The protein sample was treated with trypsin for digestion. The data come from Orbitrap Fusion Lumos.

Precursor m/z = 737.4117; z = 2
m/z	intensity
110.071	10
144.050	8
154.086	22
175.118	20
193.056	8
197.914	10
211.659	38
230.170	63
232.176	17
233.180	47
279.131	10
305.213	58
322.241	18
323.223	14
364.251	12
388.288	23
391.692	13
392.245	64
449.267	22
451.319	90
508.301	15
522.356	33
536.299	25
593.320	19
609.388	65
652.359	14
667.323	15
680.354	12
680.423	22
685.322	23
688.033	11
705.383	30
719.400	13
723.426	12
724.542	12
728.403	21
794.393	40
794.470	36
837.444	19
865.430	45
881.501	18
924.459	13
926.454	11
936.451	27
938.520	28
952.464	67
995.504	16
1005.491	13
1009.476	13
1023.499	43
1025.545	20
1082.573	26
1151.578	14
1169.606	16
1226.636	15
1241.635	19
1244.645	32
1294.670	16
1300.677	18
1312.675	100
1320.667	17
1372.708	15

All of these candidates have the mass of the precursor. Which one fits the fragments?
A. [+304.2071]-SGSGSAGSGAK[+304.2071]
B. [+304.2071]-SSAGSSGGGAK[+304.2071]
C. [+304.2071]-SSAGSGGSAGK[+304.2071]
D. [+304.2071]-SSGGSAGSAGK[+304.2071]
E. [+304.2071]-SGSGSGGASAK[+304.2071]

The answer is [+304.2071]-SGSGSGGASAK[+304.2071], option E. Match counts for b and y ions: 15 for A, 6 for B, 5 for C, 11 for D and 18 for E.

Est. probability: 99%
Marked peaks: cleaved tag 305.213, a_1 364.251, b_1 392.245, b_2 449.267, y_1 451.319, a_3 508.301, y_2 522.356, b_3 536.299, b_4 593.320, y_3 609.388, a_5 652.359, b_5 680.354, y_4 680.423, precursor-H2O++ 728.403, b_7 794.393, y_6 794.470, b_8 865.430, y_7 881.501, y_8 938.520, b_9 952.464, a_10 995.504, b_10-H2O 1005.491, b_10 1023.499, y_9 1025.545, y_10 1082.573